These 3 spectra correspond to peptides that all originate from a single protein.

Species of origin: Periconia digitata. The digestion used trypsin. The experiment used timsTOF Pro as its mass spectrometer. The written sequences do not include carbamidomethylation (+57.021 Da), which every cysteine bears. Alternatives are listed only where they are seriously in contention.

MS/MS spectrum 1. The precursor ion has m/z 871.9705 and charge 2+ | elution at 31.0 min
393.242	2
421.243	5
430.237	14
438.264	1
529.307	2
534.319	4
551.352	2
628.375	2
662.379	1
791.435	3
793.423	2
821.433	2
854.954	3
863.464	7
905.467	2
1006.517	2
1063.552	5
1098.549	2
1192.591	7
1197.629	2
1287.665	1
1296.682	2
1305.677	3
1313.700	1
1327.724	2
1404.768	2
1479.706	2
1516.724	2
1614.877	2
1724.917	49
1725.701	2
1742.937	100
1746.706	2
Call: QPLVIEGTNYVVPTGR
Posterior probability: 0.99
Fragment annotation: 1742.937 -> parent+ | 430.237 -> y4+ | 863.464 -> parent-NH3++ | 1192.591 -> y11+ | 421.243 -> b4-NH3+ | 1063.552 -> y10+ | 534.319 -> b5-NH3+ | 1305.677 -> y12+ | 791.435 -> y7+ | 628.375 -> y6+ | 529.307 -> y5+ | 821.433 -> b8-NH3+ | 905.467 -> y8+ | 1006.517 -> y9+ | 1098.549 -> b10-NH3+ | 551.352 -> b5+ | 1614.877 -> y15+ | 1296.682 -> b12-NH3+ | 1197.629 -> b11-NH3+ | 662.379 -> b6-H2O+ | 1313.700 -> b12+ | 438.264 -> b4+ | 1287.665 -> y12-H2O+

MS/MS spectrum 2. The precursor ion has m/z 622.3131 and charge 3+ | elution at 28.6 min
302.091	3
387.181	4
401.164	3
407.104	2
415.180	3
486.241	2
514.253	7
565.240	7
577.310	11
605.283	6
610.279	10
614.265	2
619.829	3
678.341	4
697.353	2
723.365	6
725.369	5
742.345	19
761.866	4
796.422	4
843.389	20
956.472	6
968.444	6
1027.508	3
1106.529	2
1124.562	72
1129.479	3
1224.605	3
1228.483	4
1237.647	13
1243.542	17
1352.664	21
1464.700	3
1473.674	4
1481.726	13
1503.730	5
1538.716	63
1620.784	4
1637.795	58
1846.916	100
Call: QVVGEDLPALTHDDLSR
Posterior probability: 0.99
Fragment annotation: 1124.562 -> y10+ | 1538.716 -> y14+ | 1637.795 -> y15+ | 1352.664 -> y12+ | 843.389 -> y7+ | 742.345 -> y6+ | 1481.726 -> y13+ | 1237.647 -> y11+ | 610.279 -> b6-H2O+ | 514.253 -> y9++ | 605.283 -> y5+ | 723.365 -> b7-H2O+ | 956.472 -> y8+ | 1620.784 -> y15-NH3+ | 1473.674 -> b14-NH3+ | 1027.508 -> y9+ | 415.180 -> internal GEDL | 1464.700 -> y13-NH3+ | 401.164 -> internal VGED

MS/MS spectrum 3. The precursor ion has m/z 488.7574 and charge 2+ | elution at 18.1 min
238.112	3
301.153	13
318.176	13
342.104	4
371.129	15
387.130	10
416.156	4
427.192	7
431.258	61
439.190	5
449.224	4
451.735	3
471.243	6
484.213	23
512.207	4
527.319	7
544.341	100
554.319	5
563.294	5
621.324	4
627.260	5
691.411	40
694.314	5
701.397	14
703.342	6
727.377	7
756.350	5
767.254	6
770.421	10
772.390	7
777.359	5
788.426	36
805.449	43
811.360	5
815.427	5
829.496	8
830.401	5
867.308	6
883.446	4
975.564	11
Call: GNNFILNGK
Posterior probability: 0.99
Fragment annotation: 544.341 -> y5+ | 431.258 -> y4+ | 805.449 -> y7+ | 691.411 -> y6+ | 788.426 -> y7-NH3+ | 301.153 -> y3-NH3+ | 318.176 -> y3+ | 527.319 -> y5-NH3+ | 830.401 -> b8+ | 756.350 -> b7-NH3+ | 416.156 -> b4-NH3+ | 451.735 -> y8-NH3++

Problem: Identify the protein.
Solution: Uncharacterized protein (PDIGIT_LOCUS14878, A0A9W4URH5).

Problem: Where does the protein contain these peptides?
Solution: GNNFILNGK (104-112), QVVGEDLPALTHDDLSR (339-355), QPLVIEGTNYVVPTGR (382-397).

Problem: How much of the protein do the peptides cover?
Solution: The protein has 523 residues and they cover 42 of them (8%).